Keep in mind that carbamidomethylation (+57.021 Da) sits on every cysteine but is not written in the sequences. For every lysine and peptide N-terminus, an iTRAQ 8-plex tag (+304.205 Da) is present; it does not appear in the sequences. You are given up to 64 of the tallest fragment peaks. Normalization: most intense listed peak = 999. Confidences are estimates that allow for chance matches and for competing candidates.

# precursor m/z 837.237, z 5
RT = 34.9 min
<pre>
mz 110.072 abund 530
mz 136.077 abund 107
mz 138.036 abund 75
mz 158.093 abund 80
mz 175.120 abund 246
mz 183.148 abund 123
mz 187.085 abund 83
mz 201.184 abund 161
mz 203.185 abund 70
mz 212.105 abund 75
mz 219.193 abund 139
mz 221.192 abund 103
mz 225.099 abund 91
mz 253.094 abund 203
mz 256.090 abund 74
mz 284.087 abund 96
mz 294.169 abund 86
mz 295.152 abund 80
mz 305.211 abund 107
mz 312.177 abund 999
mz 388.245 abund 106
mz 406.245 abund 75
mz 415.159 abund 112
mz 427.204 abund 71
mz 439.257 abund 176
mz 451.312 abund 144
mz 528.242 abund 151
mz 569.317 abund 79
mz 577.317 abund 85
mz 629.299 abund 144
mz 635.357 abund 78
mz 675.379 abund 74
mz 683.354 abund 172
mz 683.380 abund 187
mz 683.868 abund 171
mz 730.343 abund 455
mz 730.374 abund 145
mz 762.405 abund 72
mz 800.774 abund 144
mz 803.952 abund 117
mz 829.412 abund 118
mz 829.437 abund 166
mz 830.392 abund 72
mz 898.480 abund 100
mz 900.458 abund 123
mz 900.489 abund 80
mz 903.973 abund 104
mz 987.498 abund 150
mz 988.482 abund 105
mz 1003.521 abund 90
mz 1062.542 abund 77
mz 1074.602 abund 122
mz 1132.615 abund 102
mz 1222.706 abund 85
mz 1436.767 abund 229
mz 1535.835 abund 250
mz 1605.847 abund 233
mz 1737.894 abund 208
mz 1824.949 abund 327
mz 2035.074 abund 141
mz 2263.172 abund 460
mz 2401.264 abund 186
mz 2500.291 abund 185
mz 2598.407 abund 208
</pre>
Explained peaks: 312.177 [y_2+], 110.072 [imm H], 730.343 [y_6+], 175.120 [y_1+], 439.257 [int. PLLD], 528.242 [y_4+], 987.498 [y_9+], 629.299 [y_5+], 900.458 [y_8+], 829.412 [y_7+], 305.211 [whole tag], 136.077 [imm Y], 903.973 [b_14-NH3++], 898.480 [b_5+], 158.093 [y_1-NH3+], 295.152 [y_2-NH3+], 569.317 [b_2+], 675.379 [int. PLLDHV], 427.204 [y_3+]
Call: TYVTERPVNAVAMSPLLDHVVIGGGQDASAVTTTDHR (fairly confident, 90%)
Elemental formula: C173[13C]7H293N52[15N]O59S | Calculated monoisotopic mass: 4181.1482 Da

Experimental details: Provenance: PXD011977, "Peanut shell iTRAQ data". The sample derives from Arachis hypogaea. Proteomic identification and quantitation of peanut shells under different treatment conditions. Samples were iTRAQ-labelled, pooled into two multiplexed sets, and each set was separated into high-pH reversed-phase fractions analysed by LC-MS/MS. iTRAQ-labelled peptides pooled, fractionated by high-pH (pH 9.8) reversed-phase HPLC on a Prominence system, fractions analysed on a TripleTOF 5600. The sample: run type: fraction series; material: shell; extract: high-pH reversed-phase peptide fraction; itraq channels: mixed treatment conditions. Proteins were subjected to digestion with trypsin. Acquisition instrument: TripleTOF 5600.